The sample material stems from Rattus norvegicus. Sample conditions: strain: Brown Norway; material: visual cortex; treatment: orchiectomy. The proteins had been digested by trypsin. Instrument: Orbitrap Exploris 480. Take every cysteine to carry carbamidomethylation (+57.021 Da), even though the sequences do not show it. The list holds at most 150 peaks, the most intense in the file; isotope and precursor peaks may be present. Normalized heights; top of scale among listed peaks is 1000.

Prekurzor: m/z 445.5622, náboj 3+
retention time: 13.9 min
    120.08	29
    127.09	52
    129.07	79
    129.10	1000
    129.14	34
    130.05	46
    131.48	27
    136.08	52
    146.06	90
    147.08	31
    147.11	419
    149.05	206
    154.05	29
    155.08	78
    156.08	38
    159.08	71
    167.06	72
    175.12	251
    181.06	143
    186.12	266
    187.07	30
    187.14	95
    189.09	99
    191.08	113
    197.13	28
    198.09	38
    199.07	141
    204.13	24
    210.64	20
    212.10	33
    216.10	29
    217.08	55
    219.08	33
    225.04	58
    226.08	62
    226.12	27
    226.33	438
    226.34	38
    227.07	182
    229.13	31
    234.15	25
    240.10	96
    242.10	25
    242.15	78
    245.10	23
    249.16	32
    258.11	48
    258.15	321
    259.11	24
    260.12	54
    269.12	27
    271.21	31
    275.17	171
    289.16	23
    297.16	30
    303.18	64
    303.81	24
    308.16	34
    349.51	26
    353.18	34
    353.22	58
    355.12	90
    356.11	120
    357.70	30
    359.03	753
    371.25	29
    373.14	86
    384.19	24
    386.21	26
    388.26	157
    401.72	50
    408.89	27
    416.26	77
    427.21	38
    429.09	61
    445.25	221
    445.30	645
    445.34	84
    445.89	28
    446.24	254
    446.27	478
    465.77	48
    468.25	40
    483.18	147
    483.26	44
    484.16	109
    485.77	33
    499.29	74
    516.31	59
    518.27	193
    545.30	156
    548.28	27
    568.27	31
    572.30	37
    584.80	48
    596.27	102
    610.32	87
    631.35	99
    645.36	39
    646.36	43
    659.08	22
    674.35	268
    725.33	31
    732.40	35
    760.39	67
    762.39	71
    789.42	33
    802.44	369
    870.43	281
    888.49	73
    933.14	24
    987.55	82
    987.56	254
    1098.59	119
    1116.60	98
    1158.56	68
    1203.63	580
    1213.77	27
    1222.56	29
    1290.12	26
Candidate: MSEGKKEELQR (99%)
Formula: C54H95N17O20S; Mass error: -0.9 ppm; Intensity explained: 19%; Bonds covered: 10 of 10; Protein: Endoplasmic reticulum resident protein 29 (Erp29, P52555); Measured neutral mass: 1333.665 Da; Residues the ladder does not order: none
Annotated peaks: y10 (1203.63); y6 (802.44); y5 (674.35); y8 (987.56); y1 (175.12); y4 (545.30); y9-H2O (1098.59); a2 (191.08); y9 (1116.60); y3 (416.26); y2 (303.18); y6++ (401.72); y7++ (465.77); b2 (219.08); y8-NH3++ (485.77)